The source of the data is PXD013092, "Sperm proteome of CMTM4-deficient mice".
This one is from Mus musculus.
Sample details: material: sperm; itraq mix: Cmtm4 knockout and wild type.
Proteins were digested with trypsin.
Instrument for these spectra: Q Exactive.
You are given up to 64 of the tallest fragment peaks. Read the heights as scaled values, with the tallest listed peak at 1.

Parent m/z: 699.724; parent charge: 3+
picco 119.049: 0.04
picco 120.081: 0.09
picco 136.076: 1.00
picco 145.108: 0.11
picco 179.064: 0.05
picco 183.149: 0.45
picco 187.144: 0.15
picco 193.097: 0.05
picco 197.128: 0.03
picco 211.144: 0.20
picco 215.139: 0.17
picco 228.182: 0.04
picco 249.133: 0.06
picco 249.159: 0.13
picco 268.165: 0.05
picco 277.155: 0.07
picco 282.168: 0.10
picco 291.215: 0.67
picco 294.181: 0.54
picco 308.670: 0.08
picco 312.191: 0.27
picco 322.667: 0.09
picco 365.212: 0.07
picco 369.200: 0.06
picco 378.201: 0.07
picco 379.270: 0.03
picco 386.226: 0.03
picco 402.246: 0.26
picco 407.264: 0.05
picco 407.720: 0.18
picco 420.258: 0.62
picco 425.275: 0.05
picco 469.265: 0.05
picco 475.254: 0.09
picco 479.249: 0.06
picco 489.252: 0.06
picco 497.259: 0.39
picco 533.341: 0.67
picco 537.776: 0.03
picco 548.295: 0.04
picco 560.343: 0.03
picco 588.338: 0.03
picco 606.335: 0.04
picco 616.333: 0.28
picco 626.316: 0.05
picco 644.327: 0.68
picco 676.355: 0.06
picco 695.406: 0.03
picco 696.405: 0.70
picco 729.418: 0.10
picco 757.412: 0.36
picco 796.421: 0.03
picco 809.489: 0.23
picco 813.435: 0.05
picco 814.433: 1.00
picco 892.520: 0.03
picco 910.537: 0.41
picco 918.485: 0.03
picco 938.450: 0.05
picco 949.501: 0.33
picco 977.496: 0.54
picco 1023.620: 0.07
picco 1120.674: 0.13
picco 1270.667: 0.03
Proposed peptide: (+144.10)-HSQFIGYPITLYLEK(+144.10), probability 99%
Mods: an iTRAQ 4-plex tag on the N-terminus and an iTRAQ 4-plex tag on K15
Chemical formula: C95[13C]6H153N21[15N]2O25
Calculated mass: 2096.1550 Da
Share of listed intensity explained: 93%
Bond coverage: 14 of 14
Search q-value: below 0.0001
Protein: Heat shock protein HSP 90-beta (Hsp90ab1, P11499)
Position in protein: 205-219
Observed mass: 2096.150 Da
Order not shown by the fragments: none
Explained peaks:
y1: 291.215
y2: 420.258
y3: 533.341
y4: 696.405
y5: 809.489
y6: 910.537
y7: 1023.620
y8: 1120.674
b1: 282.168
b2: 369.200
b3: 497.259
b3++: 249.133
b4: 644.327
b4++: 322.667
b5: 757.412
b6: 814.433
b6++: 407.720
b7: 977.496
b7++: 489.252
b8++: 537.776
y2-H2O: 402.246
y6-H2O: 892.520
b3-H2O: 479.249
b4-H2O: 626.316
b6-H2O: 796.421
b10-H2O: 1270.667
a3: 469.265
a4: 616.333
a5: 729.418
a7: 949.501
internal PI-CO: 183.149
internal IT-CO: 187.144
internal IT-H2O: 197.128
internal PI: 211.144
internal IT: 215.139
internal LY-CO: 249.159
internal LY: 277.155
internal PIT-H2O: 294.181
internal PIT: 312.191
internal TLY: 378.201
internal PITL: 425.275
internal YPIT: 475.254
internal PITLY: 588.338
imm F: 120.081
imm Y: 136.076
intact tag: 145.108